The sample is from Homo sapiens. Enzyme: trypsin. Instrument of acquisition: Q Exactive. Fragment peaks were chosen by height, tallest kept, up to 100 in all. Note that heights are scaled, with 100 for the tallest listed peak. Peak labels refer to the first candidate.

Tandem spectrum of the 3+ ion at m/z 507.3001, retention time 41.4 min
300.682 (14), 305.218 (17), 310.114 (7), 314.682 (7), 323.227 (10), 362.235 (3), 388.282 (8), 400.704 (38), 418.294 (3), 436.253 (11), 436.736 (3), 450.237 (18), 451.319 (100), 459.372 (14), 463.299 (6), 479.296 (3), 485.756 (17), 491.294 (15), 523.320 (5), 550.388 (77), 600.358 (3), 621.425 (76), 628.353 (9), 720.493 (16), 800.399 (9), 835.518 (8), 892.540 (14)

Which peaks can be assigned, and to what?
internal-HGD 310.114, b(2)++ 314.682, b(4)++ 400.704, b(5)++ 450.237, y(1)+ 451.319, a(1)+ 463.299, b(6)++ 485.756, b(1)+ 491.294, y(2)+ 550.388, a(2)+ 600.358, y(3)+ 621.425, b(2)+ 628.353, y(4)+ 720.493, b(4)+ 800.399, y(5)+ 835.518, y(6)+ 892.540

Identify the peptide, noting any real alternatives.
(+304.21)-WHGDVAVK(+304.21)
Reliability: almost certain, 99%